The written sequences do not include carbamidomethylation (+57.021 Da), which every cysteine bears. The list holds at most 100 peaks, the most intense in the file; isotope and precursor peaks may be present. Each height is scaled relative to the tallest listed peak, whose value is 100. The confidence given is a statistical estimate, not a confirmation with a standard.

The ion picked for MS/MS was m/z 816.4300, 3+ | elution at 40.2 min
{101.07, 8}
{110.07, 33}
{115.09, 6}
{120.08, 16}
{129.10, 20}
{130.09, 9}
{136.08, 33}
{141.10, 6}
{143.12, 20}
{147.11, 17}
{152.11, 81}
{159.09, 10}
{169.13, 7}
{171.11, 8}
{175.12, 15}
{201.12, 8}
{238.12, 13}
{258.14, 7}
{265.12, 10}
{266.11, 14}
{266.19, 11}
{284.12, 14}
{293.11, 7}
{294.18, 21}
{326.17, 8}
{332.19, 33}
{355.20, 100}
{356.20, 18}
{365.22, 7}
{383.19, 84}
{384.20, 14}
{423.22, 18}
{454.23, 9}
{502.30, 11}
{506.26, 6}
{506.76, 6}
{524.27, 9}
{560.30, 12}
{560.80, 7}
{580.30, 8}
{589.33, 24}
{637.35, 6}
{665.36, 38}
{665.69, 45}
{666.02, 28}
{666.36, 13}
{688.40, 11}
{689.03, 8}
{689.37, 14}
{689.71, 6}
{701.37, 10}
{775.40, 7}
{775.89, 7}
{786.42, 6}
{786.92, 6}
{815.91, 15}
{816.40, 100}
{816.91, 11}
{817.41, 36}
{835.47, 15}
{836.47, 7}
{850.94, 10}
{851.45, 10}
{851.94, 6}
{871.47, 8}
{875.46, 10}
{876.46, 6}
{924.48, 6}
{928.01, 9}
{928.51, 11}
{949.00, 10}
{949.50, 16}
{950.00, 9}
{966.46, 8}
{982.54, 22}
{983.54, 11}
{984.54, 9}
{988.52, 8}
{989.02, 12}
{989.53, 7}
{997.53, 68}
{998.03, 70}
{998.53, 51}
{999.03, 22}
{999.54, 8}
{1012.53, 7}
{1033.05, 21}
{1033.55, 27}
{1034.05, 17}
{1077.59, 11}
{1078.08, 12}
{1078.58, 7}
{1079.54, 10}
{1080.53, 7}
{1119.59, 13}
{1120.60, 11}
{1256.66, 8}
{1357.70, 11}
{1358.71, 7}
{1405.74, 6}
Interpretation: (pyro)-QTAVAPK(cr)ETITHHFFVSGIGQK
Conf.: near certain
Alternative assignments: none in contention
PTMs: cyclisation to pyroglutamate on the N-terminus and crotonylation on K7 | Elemental formula: C113H171N29O32 | Calculated mass: 2446.2645 Da | Precursor error: +1.5 ppm | Matched intensity: 60% | Bond coverage: 16 of 21 | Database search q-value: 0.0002 | Protein's organism: Escherichia coli | Measured neutral mass: 2446.268 Da | Residues the ladder does not order: Q1-A3, T9-I10, G18-I19, G20-Q21
Peak labels: 101.07 Imm-Q; 110.07 Imm-H; 120.08 Imm-F; 129.10 y_1-H2O; 130.09 y_1-NH3; 143.12 int. AV-CO; 147.11 y_1; 171.11 int. AV; 258.14 y_2-NH3; 266.11 b_3-H2O; 266.19 int. PK(cr)-CO; 284.12 b_3; 294.18 int. PK(cr); 326.17 int. K(cr)E; 332.19 y_3; 355.20 a_4; 356.20 a_4 isotope; 365.22 int. APK(cr); 383.19 b_4; 384.20 b_4 isotope; 423.22 int. PK(cr)E; 454.23 b_5; 502.30 y_5; 524.27 int. PK(cr)ET; 560.30 y_10²⁺; 560.80 y_10²⁺ isotope; 589.33 y_6; 637.35 int. PK(cr)ETI; 688.40 y_7; 786.42 y_14²⁺; 786.92 y_14²⁺ isotope; 835.47 y_8; 836.47 y_8 isotope; 850.94 y_15²⁺; 949.00 y_16²⁺; 949.50 y_16²⁺ isotope; 950.00 y_16²⁺ 2nd isotope; 982.54 y_9; 983.54 y_9 isotope; 984.54 y_9 2nd isotope; 988.52 y_17-H2O²⁺; 989.02 y_17-NH3²⁺; 989.53 y_17-NH3²⁺ isotope; 997.53 y_17²⁺; 998.03 y_17²⁺ isotope; 998.53 y_17²⁺ 2nd isotope; 999.03 y_17²⁺ 3rd isotope; 1033.05 y_18²⁺; 1033.55 y_18²⁺ isotope; 1034.05 y_18²⁺ 2nd isotope; 1119.59 y_10; 1120.60 y_10 isotope; 1256.66 y_11; 1357.70 y_12; 1358.71 y_12 isotope

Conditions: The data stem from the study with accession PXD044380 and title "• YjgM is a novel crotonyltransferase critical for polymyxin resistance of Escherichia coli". The sample is from Escherichia coli. Sample details: material: whole-cell protein; genotype: wild type; extract: crotonyl-lysine peptide enrichment. Enzyme used for proteolysis: trypsin. Which instrument and fragmentation? Q Exactive and HCD.